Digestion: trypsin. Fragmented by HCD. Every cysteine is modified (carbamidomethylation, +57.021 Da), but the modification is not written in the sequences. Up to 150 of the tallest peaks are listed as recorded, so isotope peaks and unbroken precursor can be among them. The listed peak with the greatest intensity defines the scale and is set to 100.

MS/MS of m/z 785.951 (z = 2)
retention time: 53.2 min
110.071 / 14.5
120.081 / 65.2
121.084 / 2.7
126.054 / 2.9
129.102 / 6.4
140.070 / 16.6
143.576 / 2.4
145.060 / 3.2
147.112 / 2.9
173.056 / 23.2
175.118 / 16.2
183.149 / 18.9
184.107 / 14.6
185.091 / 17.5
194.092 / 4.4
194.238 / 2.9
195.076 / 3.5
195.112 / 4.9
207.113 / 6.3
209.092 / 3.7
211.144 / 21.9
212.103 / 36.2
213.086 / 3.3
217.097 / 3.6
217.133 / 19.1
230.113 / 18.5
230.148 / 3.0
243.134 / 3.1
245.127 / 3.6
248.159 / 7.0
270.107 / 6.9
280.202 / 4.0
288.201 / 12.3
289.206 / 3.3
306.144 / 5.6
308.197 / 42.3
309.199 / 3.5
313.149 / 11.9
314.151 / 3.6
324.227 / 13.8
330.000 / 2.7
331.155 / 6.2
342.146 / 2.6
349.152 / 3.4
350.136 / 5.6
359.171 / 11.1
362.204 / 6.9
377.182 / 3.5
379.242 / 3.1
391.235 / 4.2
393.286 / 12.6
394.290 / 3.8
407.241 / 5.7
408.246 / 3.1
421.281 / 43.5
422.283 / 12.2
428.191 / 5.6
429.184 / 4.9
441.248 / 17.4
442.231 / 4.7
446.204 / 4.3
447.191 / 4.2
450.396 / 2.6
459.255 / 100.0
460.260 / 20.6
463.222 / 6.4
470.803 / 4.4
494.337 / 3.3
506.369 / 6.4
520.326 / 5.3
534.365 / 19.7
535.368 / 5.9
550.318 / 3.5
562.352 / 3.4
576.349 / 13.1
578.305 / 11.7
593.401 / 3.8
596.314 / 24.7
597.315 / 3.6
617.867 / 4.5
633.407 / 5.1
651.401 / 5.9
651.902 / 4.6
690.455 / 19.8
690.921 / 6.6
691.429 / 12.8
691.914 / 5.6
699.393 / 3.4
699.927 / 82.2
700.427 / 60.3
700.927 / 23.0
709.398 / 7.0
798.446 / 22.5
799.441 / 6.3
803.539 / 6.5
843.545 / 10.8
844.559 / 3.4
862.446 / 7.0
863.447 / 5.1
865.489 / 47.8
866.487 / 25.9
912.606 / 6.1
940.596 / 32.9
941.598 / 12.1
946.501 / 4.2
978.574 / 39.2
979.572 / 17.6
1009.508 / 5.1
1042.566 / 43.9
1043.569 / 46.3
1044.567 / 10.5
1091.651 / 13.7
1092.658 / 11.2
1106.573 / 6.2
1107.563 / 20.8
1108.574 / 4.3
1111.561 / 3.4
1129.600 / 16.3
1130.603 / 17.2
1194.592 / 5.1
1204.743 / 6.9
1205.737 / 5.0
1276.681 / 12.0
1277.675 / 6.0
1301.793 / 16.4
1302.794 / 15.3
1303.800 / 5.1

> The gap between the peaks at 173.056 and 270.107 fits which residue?
Here the gap is 97.051, a match for proline (P) with its residue mass of 97.053.

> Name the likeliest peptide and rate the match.
(carb)-EPPLLLGVLHPNTK (0.99)

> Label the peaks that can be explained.
459.255 (y4); 699.927 (y13^2); 700.427 (y13^2 M+1); 865.489 (y8); 421.281 (internal-PPLL); 308.197 (internal-PPL); 978.574 (y9); 866.487 (y8 M+1); 596.314 (y5); 173.056 (b1); 700.927 (y13^2 M+2); 460.260 (y4 M+1); 534.365 (internal-PPLLL); 979.572 (y9 M+1); 441.248 (y4-18); 1301.793 (y12); 1302.794 (y12 M+1); 110.071 (immonium H); 324.227 (internal-PLL); 1091.651 (y10); 422.283 (internal-PPLL M+1); 313.149 (internal-PNT); 578.305 (y5-18); 1092.658 (y10 M+1); 248.159 (y2); 709.398 (y6); 362.204 (y3); 270.107 (b2); 1204.743 (y11); 690.921 (y13-18^2); 129.102 (y1-18); 535.368 (internal-PPLLL M+1); 651.401 (y12^2); 407.241 (internal-GVLH); 1303.800 (y12 M+2); 1205.737 (y11 M+1); 442.231 (y4-17); 651.902 (y12^2 M+1); 593.401 (internal-PLLLGV); 314.151 (internal-PNT M+1); 597.315 (y5 M+1); 309.199 (internal-PPL M+1); 349.152 (b3-18); 494.337 (internal-PLLLG); 145.060 (a1); 408.246 (internal-GVLH M+1); 230.148 (y2-18); 147.112 (y1)

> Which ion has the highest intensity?
Ion y4 is the peak at m/z 459.255: the last 4 residues (PNTK), charge 1+.

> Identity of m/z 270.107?
What appears at m/z 270.107 is b2, namely the first 2 residues (EP), charge 1+.